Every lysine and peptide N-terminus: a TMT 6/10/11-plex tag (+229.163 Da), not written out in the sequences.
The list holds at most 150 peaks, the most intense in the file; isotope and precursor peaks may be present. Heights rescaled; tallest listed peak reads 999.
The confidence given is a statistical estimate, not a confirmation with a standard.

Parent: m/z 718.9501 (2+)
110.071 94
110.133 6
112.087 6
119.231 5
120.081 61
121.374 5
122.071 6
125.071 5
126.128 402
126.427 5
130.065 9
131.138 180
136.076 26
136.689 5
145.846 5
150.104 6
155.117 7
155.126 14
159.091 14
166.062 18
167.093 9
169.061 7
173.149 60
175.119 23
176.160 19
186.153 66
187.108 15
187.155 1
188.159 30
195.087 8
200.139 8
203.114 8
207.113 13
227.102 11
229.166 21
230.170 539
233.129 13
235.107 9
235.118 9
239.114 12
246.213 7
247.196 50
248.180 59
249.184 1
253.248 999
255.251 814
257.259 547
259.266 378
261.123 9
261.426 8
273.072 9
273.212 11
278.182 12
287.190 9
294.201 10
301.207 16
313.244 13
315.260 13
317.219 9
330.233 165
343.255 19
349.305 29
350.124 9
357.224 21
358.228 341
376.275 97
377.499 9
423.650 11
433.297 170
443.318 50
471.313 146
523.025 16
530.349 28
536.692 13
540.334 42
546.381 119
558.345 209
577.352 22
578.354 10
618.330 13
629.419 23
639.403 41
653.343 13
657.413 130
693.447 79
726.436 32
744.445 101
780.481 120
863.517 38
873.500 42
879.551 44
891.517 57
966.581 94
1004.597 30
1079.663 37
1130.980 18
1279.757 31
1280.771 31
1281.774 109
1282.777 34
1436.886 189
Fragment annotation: 376.28 is y1 +K; 433.30 is y2 +G; 546.38 is y3 +L; 693.45 is y4 +F; 780.48 is y5 +S; 879.55 is y6 +V; 966.58 is y7 +S; 1079.66 is y8 +L; 540.33 is y8^2+; 358.23 is b1 +Q; 471.31 is b2 +L; 558.35 is b3 +S; 657.41 is b4 +V; 744.45 is b5 +S; 891.52 is b6 +F; 1004.60 is b7 +L; 639.40 is b4-H2O; 726.44 is b5-H2O; 873.50 is b6-H2O; 330.23 is a1; 443.32 is a2; 530.35 is a3; 629.42 is a4; 863.52 is a6; 1436.89 is prec; 120.08 is imm F; 230.17 is intact tag; 126.13 is reporter ion; 131.14 is reporter ion
Peptide candidates:
#1 QLSVSFLGK [0.99]
Modifications: only the fixed ones
Calculated mass: 1435.8804 Da
Precursor mass error: +3.6 ppm
Cleavages seen: 8 of 8
Protein match: PPPDE domain-containing protein (KIW84_034560, A0A9D5B4J1)
Order taken from the database: none

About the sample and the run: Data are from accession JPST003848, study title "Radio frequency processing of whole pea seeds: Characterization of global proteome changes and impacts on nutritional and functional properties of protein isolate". Species of origin: Lathyrus oleraceus subsp. oleraceus. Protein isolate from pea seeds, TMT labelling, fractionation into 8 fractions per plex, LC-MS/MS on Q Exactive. Sample details: material: seed protein isolate. Enzyme: trypsin. These spectra were measured on Q Exactive.